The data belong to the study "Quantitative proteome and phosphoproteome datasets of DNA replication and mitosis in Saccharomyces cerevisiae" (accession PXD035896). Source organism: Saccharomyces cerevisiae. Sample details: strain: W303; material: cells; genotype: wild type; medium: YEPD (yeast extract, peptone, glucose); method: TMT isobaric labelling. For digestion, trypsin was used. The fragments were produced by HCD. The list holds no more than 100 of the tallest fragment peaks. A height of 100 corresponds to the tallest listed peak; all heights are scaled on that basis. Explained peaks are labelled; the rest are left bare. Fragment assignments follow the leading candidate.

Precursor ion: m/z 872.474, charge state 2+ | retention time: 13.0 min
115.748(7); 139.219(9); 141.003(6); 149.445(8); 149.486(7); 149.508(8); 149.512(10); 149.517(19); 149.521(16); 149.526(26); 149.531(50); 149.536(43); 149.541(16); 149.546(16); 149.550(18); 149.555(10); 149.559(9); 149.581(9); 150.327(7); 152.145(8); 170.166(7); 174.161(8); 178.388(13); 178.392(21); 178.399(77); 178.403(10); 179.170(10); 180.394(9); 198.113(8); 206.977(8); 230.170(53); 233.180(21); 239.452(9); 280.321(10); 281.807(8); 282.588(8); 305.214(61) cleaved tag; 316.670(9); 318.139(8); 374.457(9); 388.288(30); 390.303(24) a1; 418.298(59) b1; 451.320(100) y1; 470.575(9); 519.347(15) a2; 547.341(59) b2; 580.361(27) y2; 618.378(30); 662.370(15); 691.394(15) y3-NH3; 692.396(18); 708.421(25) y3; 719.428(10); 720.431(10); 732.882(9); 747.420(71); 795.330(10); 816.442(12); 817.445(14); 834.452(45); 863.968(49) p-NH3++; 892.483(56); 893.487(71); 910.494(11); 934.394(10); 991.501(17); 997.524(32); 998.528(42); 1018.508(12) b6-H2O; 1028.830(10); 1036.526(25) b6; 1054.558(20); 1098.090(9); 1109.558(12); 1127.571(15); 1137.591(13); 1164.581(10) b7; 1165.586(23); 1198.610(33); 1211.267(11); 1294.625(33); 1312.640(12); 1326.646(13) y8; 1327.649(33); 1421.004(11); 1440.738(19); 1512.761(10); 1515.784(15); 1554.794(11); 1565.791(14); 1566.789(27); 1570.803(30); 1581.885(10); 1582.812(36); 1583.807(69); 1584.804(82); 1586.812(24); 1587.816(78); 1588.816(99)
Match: [TMTpro]-LESESWQEK[TMTpro] [probable]
Modifications: a TMTpro tag on the N-terminus and a TMTpro tag on K9
Chemical formula: C65[13C]14H124N14[15N]4O25
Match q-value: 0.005
Protein: Tropomyosin-2 (TPM2, P40414)
Residues: 13-21
Neutral mass: 1742.933 Da
Order not fixed by the main ion series: S3-W6